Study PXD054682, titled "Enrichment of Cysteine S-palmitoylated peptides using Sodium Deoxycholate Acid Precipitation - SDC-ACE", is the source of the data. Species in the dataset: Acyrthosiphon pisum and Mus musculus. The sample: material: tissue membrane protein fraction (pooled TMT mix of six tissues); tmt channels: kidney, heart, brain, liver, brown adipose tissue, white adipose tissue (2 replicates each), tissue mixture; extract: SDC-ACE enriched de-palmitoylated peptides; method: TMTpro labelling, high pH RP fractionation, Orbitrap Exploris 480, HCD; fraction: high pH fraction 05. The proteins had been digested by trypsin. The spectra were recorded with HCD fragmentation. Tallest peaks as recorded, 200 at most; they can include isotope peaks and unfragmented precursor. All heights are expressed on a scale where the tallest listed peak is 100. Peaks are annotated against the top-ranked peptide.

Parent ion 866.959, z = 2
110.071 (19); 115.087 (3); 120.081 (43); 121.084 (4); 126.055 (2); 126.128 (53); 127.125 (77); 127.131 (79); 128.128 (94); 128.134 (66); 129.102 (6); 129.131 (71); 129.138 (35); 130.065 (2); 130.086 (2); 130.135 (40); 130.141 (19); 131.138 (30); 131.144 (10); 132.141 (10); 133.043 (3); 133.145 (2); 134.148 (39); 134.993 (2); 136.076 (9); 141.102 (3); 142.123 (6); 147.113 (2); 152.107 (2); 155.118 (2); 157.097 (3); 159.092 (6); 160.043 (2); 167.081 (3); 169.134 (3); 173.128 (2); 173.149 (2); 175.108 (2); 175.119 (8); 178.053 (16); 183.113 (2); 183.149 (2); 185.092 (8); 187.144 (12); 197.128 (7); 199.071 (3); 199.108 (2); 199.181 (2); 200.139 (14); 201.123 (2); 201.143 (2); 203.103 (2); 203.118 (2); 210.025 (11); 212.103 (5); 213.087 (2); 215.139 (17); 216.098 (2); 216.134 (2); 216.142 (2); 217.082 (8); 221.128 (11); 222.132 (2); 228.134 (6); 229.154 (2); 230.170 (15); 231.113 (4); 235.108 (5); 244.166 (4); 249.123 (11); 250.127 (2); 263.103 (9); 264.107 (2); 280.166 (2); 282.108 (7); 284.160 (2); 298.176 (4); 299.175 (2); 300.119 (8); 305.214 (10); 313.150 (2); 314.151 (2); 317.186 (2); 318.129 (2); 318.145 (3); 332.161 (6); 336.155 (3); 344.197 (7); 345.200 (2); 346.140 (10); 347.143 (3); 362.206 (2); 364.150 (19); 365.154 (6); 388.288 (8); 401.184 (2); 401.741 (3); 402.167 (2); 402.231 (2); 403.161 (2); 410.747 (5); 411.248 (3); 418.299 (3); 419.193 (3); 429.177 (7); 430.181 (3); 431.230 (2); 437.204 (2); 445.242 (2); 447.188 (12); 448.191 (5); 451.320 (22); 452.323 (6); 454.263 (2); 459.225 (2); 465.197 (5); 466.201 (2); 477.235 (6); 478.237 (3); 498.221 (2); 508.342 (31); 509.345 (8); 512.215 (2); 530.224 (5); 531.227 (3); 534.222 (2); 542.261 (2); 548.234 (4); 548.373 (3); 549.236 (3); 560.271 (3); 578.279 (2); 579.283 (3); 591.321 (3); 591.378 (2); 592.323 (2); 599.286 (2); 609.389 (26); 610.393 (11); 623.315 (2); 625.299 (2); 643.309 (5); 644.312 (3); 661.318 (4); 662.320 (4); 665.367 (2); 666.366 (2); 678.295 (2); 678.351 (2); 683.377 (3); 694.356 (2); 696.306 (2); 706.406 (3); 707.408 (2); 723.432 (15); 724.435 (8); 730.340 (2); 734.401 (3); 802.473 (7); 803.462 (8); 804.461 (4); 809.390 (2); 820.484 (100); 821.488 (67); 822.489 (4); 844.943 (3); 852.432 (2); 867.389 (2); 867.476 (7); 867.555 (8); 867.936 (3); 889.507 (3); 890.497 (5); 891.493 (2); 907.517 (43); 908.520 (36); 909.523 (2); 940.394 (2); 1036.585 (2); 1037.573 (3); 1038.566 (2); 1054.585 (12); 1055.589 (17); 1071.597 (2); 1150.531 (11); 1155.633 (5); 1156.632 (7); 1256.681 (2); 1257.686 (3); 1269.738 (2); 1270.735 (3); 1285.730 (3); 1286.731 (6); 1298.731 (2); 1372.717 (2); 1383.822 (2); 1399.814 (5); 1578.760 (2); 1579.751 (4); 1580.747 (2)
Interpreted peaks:
y1 +K(tmtpro) 451.320
y2 +G 508.342
y3 +T 609.389
y4 +N 723.432
y5 +P 820.484
y6 +S 907.517
y6^2 454.263
y7 +F 1054.585
y8 +T 1155.633
y9 +T 1256.681
b2 +LT 215.139
b3 +F 362.206
b4 +D 477.235
b5 +T 578.279
y3-H2O 591.378
y4-NH3 706.406
y5-H2O 802.473
y5-NH3 803.462
y6-H2O 889.507
y6-NH3 890.497
b2-H2O 197.128
b3-H2O 344.197
b4-H2O 459.225
b5-H2O 560.271
b6-H2O 661.318
a2 187.144
internal-SP-CO 157.097
internal-SP-H2O 167.081
internal-TT-CO 175.108
internal-SP 185.092
internal-DT-H2O 199.071
internal-TT 203.103
internal-PN 212.103
internal-NT 216.098
internal-DT 217.082
internal-TF-CO 221.128
internal-TF-H2O 231.113
internal-FS 235.108
internal-TF 249.123
internal-FD 263.103
internal-DTT-H2O 300.119
internal-PNT 313.150
internal-FSP-H2O 314.151
internal-DTT 318.129
internal-TFS-H2O 318.145
internal-FSP 332.161
internal-TFS 336.155
internal-TFD-H2O 346.140
internal-TFD 364.150
internal-TTFS 437.204
internal-TFDT 465.197
immonium F 120.081
whole tag 305.214
reporter 126.128
reporter 127.125
reporter 127.131
reporter 128.128
reporter 128.134
reporter 129.131
reporter 129.138
reporter 130.135
reporter 130.141
reporter 131.138
reporter 131.144
reporter 132.141
reporter 133.145
reporter 134.148
immonium F 13C 121.084
b2 13C 216.142
internal-TF-CO 13C 222.132
internal-TF 13C 250.127
internal-FD 13C 264.107
b3-H2O 13C 345.200
internal-TFD-H2O 13C 347.143
internal-TFD 13C 365.154
y1 13C 452.323
internal-TFDT 13C 466.201
b4 13C 478.237
y2 13C 509.345
y3 13C 610.393
b6-H2O 13C 662.320
y4-NH3 13C 707.408
y4 13C 724.435
y5-NH3 13C 804.461
y5 13C 821.488
y5 13C2 822.489
y6-NH3 13C 891.493
y6 13C 908.520
y6 13C2 909.523
y8 13C 1156.632
Candidate: LTFDTTFSPNTGK(tmtpro)
Confidence in the match: 0.99
Modified residues: a TMTpro tag on K13; Calculated mass: 1731.9004 Da; Share of listed intensity explained: 77%; Bond coverage: 11 of 12; Protein match: Non-selective voltage-gated ion channel VDAC2 (Vdac2, Q60930); Species: Mus musculus; Observed mass: 1731.903 Da